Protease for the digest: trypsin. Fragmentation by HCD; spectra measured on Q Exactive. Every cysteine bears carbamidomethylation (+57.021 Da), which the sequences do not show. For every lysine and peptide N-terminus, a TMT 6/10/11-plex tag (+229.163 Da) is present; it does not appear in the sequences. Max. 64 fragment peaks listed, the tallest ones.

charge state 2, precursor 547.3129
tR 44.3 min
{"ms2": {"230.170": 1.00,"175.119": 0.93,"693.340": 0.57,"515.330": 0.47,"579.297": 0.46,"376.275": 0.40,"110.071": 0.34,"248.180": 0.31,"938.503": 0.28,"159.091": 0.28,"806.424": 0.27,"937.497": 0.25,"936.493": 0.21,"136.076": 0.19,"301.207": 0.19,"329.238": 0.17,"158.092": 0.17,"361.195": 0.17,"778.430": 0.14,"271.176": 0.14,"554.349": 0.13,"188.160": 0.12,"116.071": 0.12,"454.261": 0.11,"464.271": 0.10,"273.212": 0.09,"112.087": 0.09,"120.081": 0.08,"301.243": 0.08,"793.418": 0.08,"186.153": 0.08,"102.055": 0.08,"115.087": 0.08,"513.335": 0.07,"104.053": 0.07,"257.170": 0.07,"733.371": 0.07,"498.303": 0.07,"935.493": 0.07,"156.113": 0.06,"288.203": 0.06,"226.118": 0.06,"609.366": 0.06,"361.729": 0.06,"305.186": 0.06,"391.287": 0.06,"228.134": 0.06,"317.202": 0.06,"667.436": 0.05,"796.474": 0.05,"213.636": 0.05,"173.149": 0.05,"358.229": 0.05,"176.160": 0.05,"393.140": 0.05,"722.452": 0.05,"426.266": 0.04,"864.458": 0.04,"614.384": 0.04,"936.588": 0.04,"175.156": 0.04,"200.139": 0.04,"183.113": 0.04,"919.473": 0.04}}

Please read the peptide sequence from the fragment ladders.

Given a precursor m/z of 547.3129 and a charge of 2+, the neutral mass equals 1092.611 Da.

Start at 19.018 (water plus a proton) and follow the y series from the C-terminus:
y1 175.119: +156.101 = R
y2 288.203: +113.084 = L/I
y4 515.330: +227.127 = possibly A + R, or L/I + N, or Q + V (order not shown)
y6 793.418: +278.088 = possibly D + Y, or M + M(+15.99) (order not shown)
Last y -> MH+ (whole peptide): 300.20 = A with the terminal +229.16

b ions: N-terminus first, starting mass one proton (1.007):
b1 301.207: +300.200 = A with the terminal +229.16
b2 464.271: +163.064 = Y
b3 579.297: +115.026 = D
b4 693.340: +114.043 = N
b5 806.424: +113.084 = L/I
From the final b ion to the full peptide (MH+, water subtracted): 269.18 = possibly L/I + R (order not shown)

With a calculated mass of 1092.613 Da, AYDNLIR is the matched peptide. These steps cannot tell L from I.

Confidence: 99%
Annotated peaks: R-NH3 immonium 112.087, Y immonium 136.076, y1-NH3 158.092, y1 175.119, whole tag 230.170, y2-NH3 271.176, a1 273.212, y2 288.203, b1 301.207, int. YDN 393.140, b2 464.271, y4-NH3 498.303, y4 515.330, b3 579.297, b4 693.340, a5 778.430, y6 793.418, b5 806.424